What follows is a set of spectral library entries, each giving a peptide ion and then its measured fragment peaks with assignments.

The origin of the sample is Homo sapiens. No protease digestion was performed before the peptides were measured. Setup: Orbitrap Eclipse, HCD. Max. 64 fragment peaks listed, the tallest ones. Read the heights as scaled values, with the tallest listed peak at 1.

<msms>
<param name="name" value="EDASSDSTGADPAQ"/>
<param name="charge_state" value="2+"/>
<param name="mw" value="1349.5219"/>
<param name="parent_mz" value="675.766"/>
<mass_to_charge>130.048 141.101 147.075 159.075 169.096 185.090 199.070 201.085 203.065 213.086 218.112 227.065 228.134 244.092 245.076 270.108 272.086 284.124 290.097 297.153 298.103 298.134 315.165 316.109 343.124 345.141 357.153 359.119 367.124 385.136 396.150 403.144 412.174 413.172 414.163 430.191 432.175 436.145 454.162 455.172 458.180 472.195 558.253 569.183 571.263 587.195 604.315 604.658 604.988 605.208 634.242 635.350 659.297 685.255 721.275 757.272 775.279 814.283 903.334 921.331 1000.345 1018.344 1036.367 1204.459</mass_to_charge>
<ab>0.591 0.118 1.000 0.063 0.213 0.044 0.050 0.071 0.044 0.072 0.322 0.069 0.054 0.076 0.139 0.041 0.057 0.109 0.051 0.053 0.077 0.055 0.903 0.069 0.064 0.073 0.060 0.075 0.075 0.160 0.049 0.043 0.071 0.061 0.053 0.240 0.053 0.042 0.061 0.045 0.076 0.123 0.066 0.055 0.061 0.062 0.060 0.154 0.053 0.071 0.044 0.042 0.087 0.041 0.054 0.066 0.061 0.044 0.058 0.052 0.077 0.063 0.145 0.129</ab>
<label>"y1-17" "int PA-28" "y1" "int AS" "int PA" "int DP-28" "" "y2-17" "int SD" "int DP" "y2" "b2-18" "" "int GAD" "b2" "" "int SSD-18" "int ADP" "int SSD" "y3-18" "b3-18" "y3-17" "y3" "b3" "" "int TGAD" "" "" "" "b4-18" "" "b4" "y4-18" "y4-17" "" "y4" "" "" "" "" "" "" "y6" "" "" "b6-18" "" "" "" "b6" "" "" "y7" "" "" "" "b8-18" "" "b10-18" "b10" "" "b11-18" "b11" "b13"</label>
</msms>
How sure: very strong

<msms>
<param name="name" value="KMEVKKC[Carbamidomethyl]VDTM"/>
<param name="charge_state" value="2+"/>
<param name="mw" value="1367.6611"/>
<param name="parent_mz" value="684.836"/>
<mass_to_charge>127.086 129.101 150.057 155.081 167.117 181.551 215.120 217.080 225.103 228.169 232.112 233.094 243.115 251.105 257.195 261.091 289.132 348.124 360.159 371.173 372.159 375.134 389.186 460.256 467.296 488.260 502.273 516.293 551.278 559.789 588.301 601.313 601.800 608.313 610.314 616.348 619.317 620.787 621.302 627.327 636.822 652.856 667.326 675.830 676.330 676.818 732.369 744.411 753.330 859.425 863.414 875.447 881.421 893.412 980.482 990.478 1003.515 1091.516 1109.526 1118.560 1119.539 1175.593 1215.618 1240.560</mass_to_charge>
<ab>0.136 1.000 0.138 0.133 0.092 0.123 0.098 0.086 0.090 0.079 0.133 0.066 0.076 0.171 0.075 0.160 0.066 0.071 0.097 0.087 0.068 0.111 0.126 0.068 0.066 0.196 0.136 0.069 0.111 0.311 0.067 0.111 0.074 0.127 0.254 0.200 0.125 0.112 0.089 0.064 0.114 0.196 0.081 0.191 0.268 0.136 0.099 0.079 0.181 0.119 0.062 0.068 0.180 0.063 0.149 0.078 0.067 0.142 0.264 0.303 0.085 0.063 0.262 0.181</ab>
<label>"" "" "y1" "" "" "" "" "int DT" "" "int VK" "" "y2-18" "b2-17" "y2" "int KK" "int ME" "int KC[Carbamidomethyl]" "y3-18" "int MEV" "b3-18" "b3-17" "int C[Carbamidomethyl]VD" "b3" "a4" "" "b4" "b8(2+)" "int VKKC[Carbamidomethyl]" "b9-17(2+)" "b9(2+)" "" "b10-18(2+)" "b10-17(2+)" "" "b10(2+)" "b5" "" "y10(2+)" "" "" "" "" "" "precursor-18(2+)" "precursor-17(2+)" "" "" "" "y6" "" "y7-18" "" "y7" "" "y8" "" "" "y9-18" "y9" "b9" "" "" "" "y10"</label>
</msms>
How sure: very strong